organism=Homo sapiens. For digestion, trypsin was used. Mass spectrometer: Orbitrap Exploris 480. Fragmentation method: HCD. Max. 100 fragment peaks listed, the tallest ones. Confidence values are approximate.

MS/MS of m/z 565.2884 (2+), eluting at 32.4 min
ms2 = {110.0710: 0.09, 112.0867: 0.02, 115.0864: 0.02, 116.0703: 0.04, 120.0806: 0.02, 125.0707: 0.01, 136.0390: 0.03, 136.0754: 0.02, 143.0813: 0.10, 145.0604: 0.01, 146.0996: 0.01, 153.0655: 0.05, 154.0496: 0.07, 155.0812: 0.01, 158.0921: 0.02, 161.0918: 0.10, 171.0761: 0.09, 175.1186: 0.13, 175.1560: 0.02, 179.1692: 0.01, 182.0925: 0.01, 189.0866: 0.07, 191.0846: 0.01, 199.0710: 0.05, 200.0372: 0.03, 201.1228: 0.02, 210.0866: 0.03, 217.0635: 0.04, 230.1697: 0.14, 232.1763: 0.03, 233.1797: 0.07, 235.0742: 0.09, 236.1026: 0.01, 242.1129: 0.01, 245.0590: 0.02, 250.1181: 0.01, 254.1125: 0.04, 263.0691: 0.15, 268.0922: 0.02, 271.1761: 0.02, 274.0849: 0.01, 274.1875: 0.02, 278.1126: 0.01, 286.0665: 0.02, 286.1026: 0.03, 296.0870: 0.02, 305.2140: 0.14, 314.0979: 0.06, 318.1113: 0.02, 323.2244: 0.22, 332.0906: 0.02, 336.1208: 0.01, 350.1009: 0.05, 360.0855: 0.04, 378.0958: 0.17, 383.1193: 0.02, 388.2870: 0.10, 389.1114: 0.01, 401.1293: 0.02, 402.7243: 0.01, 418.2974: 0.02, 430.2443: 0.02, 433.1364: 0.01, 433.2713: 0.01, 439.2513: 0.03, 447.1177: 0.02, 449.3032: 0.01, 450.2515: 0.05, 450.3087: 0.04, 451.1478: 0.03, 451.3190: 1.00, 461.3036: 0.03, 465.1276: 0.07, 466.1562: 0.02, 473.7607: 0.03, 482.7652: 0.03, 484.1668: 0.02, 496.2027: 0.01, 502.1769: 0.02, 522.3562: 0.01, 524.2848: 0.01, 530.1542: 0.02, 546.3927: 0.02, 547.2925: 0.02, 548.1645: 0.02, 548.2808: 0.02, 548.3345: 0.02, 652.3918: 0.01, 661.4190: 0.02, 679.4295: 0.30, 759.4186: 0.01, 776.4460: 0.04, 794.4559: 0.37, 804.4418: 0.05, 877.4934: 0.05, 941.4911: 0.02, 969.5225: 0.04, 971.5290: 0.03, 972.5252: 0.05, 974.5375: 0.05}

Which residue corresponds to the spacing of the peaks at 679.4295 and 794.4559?
gap=115.0264; residue=aspartate (D); residue mass=115.0269

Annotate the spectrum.
161.0918 = a2 | 171.0761 = b2-H2O | 189.0866 = b2 | 305.2140 = whole tag | 318.1113 = b3-H2O | 332.0906 = internal SM(ox)D-H2O | 336.1208 = b3 | 350.1009 = internal SM(ox)D | 378.0958 = internal M(ox)DD | 433.1364 = b4-H2O | 451.1478 = b4 | 451.3190 = y1 | 465.1276 = internal SM(ox)DD | 502.1769 = b5-CH4SO | 546.3927 = y2-H2O | 548.1645 = b5-H2O | 661.4190 = y3-H2O | 679.4295 = y3 | 776.4460 = y4-H2O | 794.4559 = y4 | 877.4934 = y5-CH4SO | 941.4911 = y5

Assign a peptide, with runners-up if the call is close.
TSM(ox)DDLK(tmtpro) - 0.90

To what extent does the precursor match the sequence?
With a calculated m/z of 565.2901, the error comes to -3.1 ppm.

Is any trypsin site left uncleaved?
No, none.